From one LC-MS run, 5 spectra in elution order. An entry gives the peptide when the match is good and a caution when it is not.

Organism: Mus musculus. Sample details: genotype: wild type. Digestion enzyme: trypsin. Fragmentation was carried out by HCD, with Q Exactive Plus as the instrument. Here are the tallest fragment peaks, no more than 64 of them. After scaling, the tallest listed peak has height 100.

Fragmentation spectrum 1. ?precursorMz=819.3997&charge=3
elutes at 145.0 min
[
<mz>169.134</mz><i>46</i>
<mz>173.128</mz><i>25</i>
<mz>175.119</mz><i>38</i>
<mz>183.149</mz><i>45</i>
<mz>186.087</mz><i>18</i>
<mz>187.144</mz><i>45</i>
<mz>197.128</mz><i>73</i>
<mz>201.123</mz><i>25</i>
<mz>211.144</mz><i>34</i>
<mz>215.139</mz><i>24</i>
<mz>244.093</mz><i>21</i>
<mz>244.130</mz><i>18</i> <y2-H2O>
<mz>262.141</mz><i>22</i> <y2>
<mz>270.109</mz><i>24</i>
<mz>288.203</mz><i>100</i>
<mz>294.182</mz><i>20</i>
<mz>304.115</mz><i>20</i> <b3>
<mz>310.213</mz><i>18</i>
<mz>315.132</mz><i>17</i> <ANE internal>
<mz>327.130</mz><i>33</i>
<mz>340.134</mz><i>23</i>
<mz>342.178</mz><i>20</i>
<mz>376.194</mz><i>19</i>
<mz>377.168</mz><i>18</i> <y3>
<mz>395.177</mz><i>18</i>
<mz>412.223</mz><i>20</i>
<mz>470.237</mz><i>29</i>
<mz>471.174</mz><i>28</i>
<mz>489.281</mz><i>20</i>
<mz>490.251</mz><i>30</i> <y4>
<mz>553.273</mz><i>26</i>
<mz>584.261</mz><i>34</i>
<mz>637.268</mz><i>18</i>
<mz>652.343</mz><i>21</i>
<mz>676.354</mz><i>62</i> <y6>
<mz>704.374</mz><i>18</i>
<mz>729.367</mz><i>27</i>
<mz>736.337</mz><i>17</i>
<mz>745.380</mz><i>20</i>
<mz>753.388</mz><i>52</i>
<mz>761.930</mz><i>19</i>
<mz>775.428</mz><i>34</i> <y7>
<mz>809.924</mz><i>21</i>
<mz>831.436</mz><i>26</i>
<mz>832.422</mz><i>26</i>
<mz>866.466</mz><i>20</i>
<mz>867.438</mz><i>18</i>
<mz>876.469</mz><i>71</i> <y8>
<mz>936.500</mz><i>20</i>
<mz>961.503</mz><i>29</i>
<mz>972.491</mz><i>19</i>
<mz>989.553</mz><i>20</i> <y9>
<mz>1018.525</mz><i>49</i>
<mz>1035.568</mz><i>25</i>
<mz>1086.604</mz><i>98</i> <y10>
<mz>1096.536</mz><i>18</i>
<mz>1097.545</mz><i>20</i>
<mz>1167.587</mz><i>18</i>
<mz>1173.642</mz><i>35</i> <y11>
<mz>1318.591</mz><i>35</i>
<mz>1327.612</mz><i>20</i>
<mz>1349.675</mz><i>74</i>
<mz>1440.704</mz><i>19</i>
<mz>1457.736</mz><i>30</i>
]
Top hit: STDYGNFLANEASPLTVSVIDDK
Reliability: probable, 90%
Precursor error: +0.7 ppm
Residues whose order the peaks leave open: S1-D3, Y4-A12, S18-V19, D22-K23

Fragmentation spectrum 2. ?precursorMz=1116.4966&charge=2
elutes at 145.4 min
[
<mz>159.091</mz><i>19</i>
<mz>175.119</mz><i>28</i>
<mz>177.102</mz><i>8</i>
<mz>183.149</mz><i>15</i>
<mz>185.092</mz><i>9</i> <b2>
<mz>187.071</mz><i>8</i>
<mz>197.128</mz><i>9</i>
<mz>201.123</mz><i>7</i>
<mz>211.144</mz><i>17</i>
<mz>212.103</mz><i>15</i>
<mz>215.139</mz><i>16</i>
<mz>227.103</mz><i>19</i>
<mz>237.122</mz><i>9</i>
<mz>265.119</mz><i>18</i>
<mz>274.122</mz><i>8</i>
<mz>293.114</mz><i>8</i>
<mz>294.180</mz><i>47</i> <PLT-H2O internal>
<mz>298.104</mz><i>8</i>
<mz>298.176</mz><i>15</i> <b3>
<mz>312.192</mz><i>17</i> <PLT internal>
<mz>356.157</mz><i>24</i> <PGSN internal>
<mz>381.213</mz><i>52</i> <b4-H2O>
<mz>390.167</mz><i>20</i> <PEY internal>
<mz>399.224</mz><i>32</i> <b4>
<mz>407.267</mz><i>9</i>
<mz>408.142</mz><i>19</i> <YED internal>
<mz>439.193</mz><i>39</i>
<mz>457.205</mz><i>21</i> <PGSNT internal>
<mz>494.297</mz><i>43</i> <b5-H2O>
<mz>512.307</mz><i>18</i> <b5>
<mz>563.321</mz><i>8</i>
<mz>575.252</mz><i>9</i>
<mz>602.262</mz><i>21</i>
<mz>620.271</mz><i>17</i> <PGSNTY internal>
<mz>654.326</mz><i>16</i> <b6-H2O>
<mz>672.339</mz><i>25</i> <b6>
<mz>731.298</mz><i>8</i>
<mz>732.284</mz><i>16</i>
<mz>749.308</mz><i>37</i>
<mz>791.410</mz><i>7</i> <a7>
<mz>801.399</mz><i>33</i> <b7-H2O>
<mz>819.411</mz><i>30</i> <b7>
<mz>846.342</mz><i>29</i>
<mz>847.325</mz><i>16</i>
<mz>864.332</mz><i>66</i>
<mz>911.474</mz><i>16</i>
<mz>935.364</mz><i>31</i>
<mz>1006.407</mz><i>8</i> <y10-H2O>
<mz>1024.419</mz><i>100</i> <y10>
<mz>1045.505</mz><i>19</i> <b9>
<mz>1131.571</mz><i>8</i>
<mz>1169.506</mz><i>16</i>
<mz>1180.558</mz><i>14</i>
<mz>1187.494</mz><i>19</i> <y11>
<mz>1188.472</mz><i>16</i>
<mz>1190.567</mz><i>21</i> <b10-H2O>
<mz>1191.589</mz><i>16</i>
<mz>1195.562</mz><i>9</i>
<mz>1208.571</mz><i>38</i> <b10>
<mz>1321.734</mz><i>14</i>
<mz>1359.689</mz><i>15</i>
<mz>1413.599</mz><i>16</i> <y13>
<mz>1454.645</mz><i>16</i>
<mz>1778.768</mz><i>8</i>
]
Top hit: SPLTIC(cam)FPEYPGSNTYEDAA
Reliability: probable, 90%
Precursor error: +2.6 ppm
Residues whose order the peaks leave open: S1-P2, P8-E9, P11-A20

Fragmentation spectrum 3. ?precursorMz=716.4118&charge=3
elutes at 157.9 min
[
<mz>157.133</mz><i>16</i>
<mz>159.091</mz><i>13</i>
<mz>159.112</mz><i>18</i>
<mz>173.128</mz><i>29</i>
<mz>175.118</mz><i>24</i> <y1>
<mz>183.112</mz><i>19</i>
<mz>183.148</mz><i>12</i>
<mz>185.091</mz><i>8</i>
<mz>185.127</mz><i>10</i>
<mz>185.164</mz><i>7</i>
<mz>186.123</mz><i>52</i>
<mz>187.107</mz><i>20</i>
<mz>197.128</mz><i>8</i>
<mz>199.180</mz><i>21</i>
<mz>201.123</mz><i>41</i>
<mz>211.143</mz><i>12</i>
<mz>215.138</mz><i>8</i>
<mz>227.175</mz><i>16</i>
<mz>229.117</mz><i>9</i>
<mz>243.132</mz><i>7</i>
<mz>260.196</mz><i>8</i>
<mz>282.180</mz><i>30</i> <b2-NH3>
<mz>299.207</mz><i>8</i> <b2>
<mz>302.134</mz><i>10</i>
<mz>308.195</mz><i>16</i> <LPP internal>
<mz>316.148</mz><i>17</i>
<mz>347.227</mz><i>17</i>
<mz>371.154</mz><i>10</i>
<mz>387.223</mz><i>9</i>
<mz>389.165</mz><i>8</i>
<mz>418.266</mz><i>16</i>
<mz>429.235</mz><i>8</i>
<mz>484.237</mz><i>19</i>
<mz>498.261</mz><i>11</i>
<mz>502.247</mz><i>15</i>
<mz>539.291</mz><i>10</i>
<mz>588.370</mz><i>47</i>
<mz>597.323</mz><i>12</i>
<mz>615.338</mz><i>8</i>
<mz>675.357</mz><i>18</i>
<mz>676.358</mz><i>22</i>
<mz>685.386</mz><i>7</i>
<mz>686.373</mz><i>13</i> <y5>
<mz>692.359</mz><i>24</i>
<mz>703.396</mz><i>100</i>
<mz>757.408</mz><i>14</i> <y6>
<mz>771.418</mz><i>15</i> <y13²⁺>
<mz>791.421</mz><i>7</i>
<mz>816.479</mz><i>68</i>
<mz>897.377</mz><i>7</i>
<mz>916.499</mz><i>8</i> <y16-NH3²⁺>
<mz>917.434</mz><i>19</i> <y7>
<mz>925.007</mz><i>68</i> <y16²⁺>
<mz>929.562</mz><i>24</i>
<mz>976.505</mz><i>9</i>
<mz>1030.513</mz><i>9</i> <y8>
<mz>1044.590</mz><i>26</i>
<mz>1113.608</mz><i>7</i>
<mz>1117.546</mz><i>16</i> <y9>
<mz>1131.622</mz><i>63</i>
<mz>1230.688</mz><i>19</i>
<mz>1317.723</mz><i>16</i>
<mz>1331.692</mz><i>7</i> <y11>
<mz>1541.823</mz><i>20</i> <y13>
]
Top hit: K(cam)LPPLPLTLSLC(cam)AFLNHR
Reliability: possible, 50%
Runners-up: (cam)-KLPPLPLTLSLC(cam)AFLNHR [possible, 40%]
Localization is not certain.

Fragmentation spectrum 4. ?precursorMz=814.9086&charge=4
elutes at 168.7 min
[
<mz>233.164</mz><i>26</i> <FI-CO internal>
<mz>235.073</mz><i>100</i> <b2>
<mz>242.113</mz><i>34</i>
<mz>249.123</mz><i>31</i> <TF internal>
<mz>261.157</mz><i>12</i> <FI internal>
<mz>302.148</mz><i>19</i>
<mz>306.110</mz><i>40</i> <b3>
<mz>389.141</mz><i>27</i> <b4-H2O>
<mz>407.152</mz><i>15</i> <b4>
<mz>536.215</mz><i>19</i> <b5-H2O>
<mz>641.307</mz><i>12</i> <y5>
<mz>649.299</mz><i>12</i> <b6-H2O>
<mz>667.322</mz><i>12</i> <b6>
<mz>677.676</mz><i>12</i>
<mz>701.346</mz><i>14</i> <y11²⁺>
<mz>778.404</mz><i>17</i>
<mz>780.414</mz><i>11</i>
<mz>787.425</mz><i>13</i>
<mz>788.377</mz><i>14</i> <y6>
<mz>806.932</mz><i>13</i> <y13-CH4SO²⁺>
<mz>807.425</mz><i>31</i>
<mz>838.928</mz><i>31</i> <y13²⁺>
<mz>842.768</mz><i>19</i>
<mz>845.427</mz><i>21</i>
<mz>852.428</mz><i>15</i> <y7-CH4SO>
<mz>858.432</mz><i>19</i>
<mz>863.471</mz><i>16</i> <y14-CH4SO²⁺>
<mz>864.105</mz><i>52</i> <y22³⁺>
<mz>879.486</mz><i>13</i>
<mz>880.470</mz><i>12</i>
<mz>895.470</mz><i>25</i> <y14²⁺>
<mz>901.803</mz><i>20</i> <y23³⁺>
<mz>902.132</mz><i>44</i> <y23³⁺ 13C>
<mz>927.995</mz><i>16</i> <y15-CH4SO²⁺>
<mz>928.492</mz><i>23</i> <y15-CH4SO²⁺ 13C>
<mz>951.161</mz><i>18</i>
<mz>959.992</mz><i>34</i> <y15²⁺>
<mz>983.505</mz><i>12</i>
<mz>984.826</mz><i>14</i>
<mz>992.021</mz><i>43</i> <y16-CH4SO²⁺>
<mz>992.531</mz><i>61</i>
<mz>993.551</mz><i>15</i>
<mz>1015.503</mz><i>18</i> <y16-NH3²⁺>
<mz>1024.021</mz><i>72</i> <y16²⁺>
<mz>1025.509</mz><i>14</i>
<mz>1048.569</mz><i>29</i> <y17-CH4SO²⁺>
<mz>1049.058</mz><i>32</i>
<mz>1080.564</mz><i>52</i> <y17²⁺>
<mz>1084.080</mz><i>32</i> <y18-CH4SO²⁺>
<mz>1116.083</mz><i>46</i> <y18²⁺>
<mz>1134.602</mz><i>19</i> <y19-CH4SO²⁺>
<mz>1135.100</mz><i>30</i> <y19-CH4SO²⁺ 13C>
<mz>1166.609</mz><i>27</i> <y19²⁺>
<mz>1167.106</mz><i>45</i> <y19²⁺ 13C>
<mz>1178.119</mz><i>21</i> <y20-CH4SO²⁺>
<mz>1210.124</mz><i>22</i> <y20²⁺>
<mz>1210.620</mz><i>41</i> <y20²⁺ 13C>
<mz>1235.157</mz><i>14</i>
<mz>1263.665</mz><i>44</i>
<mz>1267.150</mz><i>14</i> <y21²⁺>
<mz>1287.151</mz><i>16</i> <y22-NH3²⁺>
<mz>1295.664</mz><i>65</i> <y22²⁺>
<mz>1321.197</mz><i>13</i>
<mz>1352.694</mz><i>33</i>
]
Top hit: M(diox)AATFIGNSTAIQELFKRISEQFTAM(ox)FR
Reliability: likely, 75%
Runners-up: MSSTFIGNSTAIQELFKRISEQFTAM(ox)FR [unlikely, 15%]
The fragments do not clearly separate these candidates.

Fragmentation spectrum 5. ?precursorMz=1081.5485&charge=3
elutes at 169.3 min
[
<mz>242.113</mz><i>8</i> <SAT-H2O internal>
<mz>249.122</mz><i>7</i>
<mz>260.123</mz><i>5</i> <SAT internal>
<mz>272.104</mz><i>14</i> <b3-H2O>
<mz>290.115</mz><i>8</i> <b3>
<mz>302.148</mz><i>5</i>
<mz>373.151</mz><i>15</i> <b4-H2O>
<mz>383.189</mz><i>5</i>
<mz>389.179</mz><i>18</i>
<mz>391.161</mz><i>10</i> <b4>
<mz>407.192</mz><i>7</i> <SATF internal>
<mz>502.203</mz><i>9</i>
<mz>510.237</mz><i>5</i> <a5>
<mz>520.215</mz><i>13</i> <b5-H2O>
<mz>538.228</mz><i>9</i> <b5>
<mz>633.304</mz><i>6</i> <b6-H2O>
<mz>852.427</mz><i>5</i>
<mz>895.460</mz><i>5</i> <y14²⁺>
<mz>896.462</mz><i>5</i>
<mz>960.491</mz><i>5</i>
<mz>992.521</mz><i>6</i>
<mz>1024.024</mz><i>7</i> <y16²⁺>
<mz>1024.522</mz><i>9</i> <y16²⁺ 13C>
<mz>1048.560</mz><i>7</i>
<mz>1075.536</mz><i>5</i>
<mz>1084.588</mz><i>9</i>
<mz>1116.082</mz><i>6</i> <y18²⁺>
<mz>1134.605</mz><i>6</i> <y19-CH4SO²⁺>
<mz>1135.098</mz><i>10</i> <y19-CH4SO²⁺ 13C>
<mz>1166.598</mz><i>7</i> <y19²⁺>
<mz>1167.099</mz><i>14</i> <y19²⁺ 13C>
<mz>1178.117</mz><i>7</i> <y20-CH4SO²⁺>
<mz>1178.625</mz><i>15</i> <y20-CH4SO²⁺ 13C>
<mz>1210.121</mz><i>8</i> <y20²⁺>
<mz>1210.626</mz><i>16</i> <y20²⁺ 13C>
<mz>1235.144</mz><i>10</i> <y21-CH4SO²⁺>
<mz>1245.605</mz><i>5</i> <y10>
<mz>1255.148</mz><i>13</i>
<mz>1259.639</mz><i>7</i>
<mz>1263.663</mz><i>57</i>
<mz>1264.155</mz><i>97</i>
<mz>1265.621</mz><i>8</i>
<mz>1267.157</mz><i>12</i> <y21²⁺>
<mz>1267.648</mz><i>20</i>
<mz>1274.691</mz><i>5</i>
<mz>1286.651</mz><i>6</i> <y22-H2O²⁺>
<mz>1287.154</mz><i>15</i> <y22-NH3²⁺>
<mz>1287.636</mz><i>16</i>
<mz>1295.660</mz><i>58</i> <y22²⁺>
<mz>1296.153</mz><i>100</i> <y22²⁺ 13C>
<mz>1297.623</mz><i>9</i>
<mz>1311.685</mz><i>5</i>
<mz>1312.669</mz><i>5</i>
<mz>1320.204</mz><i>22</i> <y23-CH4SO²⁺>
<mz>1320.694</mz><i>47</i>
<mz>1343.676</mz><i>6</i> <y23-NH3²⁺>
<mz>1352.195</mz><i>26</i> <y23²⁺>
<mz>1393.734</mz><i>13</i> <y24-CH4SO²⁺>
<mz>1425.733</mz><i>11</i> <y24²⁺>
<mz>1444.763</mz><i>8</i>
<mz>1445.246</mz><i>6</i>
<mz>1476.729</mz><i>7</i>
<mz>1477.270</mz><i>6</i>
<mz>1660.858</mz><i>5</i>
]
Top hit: MSATFIGNSTAIQELFKRISEQFTAM(ox)FR via the M+2 peak
Reliability: probable, 90%
Residues whose order the peaks leave open: M1-A3, A11-I12, Q13-E14, L15-R18, I19-R28